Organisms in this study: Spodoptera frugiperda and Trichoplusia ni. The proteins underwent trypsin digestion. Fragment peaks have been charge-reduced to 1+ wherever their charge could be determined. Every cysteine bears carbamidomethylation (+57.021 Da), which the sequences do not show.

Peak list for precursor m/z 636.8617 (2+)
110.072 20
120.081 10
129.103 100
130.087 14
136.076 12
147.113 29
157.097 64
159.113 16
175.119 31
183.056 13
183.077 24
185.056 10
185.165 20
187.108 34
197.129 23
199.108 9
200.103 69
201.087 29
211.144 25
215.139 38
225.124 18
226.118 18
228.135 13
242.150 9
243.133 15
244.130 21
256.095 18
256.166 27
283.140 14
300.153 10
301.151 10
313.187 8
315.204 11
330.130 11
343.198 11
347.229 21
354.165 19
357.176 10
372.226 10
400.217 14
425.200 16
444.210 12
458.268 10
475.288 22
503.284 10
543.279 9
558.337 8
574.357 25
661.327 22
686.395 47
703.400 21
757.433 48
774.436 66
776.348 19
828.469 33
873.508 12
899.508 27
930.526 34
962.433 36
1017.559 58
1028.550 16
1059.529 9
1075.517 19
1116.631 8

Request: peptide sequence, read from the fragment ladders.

For the precursor at m/z 636.8617 in charge state 2+, the neutral mass is 1271.709 Da.

y series, C-terminal residue first, counted from water plus a proton (19.018):
y1 147.113: +128.095 = K
y3 347.229: +200.116 = a gap (could be L/I + S, or T + V, in either order)
y4 475.288: +128.059 = Q
y5 574.357: +99.069 = V
y6 703.400: +129.043 = E
y7 774.436: +71.036 = A
y8 873.508: +99.072 = V
y9 930.526: +57.018 = G
y10 1017.559: +87.033 = S
y11 1116.631: +99.072 = V
Interval from the last y ion to the full peptide (MH+): 156.09 = a gap (could be R, or G + V, in either order)

Starting from a proton (1.007), the b series reads from the N-terminus:
b? 157.097: +156.090 = a gap (could be R, or G + V, in either order)
b? 256.166: +99.069 = V
b? 343.198: +87.032 = S
b? 400.217: +57.019 = G

From these steps alone: {156.090}VSGVAEVQ{200.116}K.

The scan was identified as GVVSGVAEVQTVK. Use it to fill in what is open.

156.090 = GV (calculated 156.090)
200.116 = TV (calculated 200.116)
Peptide mass: 1271.709 Da (calculated).

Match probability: 99%
Labelled peaks:
mz,ion
147.11,y1
347.23,y3
475.29,y4
574.36,y5
703.40,y6
774.44,y7
873.51,y8
930.53,y9
1017.56,y10
1116.63,y11
157.10,b2
256.17,b3
343.20,b4
400.22,b5
130.09,y1-17
129.10,a2
315.20,a4
372.23,a5
226.12,int. VSG-18
228.14,int. GVA
244.13,int. VSG
300.15,int. VAE
357.18,int. EVQ